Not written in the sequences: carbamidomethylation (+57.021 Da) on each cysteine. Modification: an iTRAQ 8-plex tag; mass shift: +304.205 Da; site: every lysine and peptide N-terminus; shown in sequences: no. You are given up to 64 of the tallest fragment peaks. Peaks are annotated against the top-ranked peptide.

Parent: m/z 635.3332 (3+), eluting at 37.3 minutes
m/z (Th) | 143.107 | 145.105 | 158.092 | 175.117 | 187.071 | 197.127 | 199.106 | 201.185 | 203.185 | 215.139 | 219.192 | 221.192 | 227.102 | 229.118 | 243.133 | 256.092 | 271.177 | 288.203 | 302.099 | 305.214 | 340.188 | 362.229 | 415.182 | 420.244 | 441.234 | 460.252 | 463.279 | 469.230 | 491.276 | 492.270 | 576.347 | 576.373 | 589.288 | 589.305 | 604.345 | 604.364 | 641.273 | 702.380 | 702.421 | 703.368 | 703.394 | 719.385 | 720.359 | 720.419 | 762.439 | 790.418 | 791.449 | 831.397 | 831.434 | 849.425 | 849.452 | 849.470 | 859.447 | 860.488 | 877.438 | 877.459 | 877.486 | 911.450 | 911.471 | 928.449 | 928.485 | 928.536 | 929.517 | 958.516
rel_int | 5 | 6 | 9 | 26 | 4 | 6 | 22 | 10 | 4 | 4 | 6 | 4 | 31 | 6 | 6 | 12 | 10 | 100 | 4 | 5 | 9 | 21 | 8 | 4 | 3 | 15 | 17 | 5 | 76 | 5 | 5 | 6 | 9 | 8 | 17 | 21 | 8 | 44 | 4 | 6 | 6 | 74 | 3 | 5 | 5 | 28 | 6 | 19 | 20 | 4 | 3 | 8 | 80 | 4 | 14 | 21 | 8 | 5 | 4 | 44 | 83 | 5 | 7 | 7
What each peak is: 158.092 y1-NH3, 175.117 y1, 187.071 internal DA, 197.127 internal VP, 199.106 internal PE-CO, 215.139 internal EI-CO, 227.102 internal PE, 229.118 internal ID, 243.133 internal EI, 271.177 y2-NH3, 288.203 y2, 302.099 internal EGD, 305.214 whole tag, 340.188 internal PEL, 362.229 b1, 415.182 internal LEGD, 460.252 y4, 463.279 a2, 469.230 internal PELE, 491.276 b2, 576.373 a3, 589.288 y5, 604.364 b3, 702.380 y6, 719.385 b4, 790.418 b5, 831.434 y7, 859.447 b6-H2O, 877.459 b6, 911.450 y8-NH3, 928.485 y8, 958.516 b7-H2O
Ranked matches: {"GEIDASVPELEGDLR": 0.99}
Modified residues: only the fixed ones; Share of listed intensity explained: 76%; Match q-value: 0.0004; Taxon: Felis catus; Measured neutral mass: 1902.978 Da; Order taken from the database: G12-D13

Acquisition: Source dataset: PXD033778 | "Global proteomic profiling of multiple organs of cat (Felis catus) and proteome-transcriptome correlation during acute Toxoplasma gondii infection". The sample material stems from Felis catus. Experimental condition: time: 7 days post-infection. Enzyme: trypsin. Mass spectrometer used: TripleTOF 5600.